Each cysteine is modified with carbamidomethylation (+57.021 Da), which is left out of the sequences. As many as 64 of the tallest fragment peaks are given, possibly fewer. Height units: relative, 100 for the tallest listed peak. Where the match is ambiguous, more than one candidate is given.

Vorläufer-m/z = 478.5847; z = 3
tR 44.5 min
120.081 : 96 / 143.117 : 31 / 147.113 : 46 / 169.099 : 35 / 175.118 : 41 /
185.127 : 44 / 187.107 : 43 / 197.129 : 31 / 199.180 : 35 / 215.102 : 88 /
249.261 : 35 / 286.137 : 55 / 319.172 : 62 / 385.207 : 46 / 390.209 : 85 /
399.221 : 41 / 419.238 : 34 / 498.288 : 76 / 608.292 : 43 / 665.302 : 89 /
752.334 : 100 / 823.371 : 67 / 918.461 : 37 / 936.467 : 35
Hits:
1. VDVAILASGMSASGR 99%
Elemental formula: C59H104N18O21S
Explained intensity: 65%
Bonds covered: 9 of 14
Source protein: DNA replication licensing factor mcm-4 (mcm-4, Q95XQ8)
Residues: 741-755
Taxon: Caenorhabditis elegans
Stretches of unproven order: V1-D2, V3-A4, G9-S11, S13-G14
Peaks accounted for: 752.334 is y(8) | 665.302 is y(7) | 215.102 is b(2) | 390.209 is y(4) | 498.288 is b(5) | 823.371 is y(9) | 319.172 is y(3) | 286.137 is int. DVA | 385.207 is b(4) | 185.127 is int. AI | 187.107 is a(2) | 175.118 is y(1) | 399.221 is int. DVAI

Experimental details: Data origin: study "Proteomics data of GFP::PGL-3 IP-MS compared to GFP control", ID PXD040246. Species: Caenorhabditis elegans. Experimental condition: material: embryos; treatment: heat stress (26 °C); extract: GFP-Trap immunoprecipitation. Enzymatic digestion was performed using trypsin. Spectra were acquired by HCD fragmentation; the instrument was Orbitrap Exploris 480.